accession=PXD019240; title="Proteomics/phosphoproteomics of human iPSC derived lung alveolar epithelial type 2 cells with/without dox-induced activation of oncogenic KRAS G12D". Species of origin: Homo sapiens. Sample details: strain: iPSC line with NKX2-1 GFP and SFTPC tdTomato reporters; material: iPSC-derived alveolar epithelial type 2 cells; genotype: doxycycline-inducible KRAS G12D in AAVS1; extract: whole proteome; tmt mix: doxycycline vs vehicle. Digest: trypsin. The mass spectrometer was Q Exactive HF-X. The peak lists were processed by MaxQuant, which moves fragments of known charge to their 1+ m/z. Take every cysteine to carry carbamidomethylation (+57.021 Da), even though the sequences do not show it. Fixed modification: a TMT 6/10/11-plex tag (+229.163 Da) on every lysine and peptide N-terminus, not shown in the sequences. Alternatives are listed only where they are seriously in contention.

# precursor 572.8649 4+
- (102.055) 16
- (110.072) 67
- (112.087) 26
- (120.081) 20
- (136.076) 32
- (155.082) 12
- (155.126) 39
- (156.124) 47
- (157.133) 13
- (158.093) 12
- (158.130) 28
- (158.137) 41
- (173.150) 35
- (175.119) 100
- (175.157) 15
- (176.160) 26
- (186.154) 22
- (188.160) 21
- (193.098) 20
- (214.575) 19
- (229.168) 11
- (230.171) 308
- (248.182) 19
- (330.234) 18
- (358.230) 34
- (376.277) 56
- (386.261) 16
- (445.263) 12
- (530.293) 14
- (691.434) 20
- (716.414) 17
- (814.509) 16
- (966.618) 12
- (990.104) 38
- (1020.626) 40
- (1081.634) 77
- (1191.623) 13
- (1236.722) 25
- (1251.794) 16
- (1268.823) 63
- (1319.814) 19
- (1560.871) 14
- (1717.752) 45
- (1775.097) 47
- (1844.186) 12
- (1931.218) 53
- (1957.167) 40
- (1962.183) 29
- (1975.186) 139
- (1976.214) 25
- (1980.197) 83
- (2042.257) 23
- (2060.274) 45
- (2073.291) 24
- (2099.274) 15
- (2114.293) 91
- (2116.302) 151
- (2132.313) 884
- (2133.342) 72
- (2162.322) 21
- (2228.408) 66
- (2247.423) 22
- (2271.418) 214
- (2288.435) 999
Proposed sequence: QSFAKPKGPAGKR
Conf.: probable
Precursor error: +0.2 ppm
Share of listed intensity explained: 38%
Cleavages seen: 5 of 12
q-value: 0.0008
From protein: Twinfilin-1 (TWF1, Q12792)
Residues: 321-333
Organism: Homo sapiens
Residues whose order the peaks leave open: F3-K5, P6-K7, G8-K12
Ion assignments: 112.087 imm. R-17 | 120.081 imm. F | 158.093 y1-17 | 175.119 y1 | 230.171 whole tag | 330.234 a1 | 358.230 b1 | 445.263 b2 | 814.509 y6 | 1020.626 b5 | 1251.794 y8-17 | 1268.823 y8 | 1844.186 y11 | 1931.218 y12 | 2288.435 precursor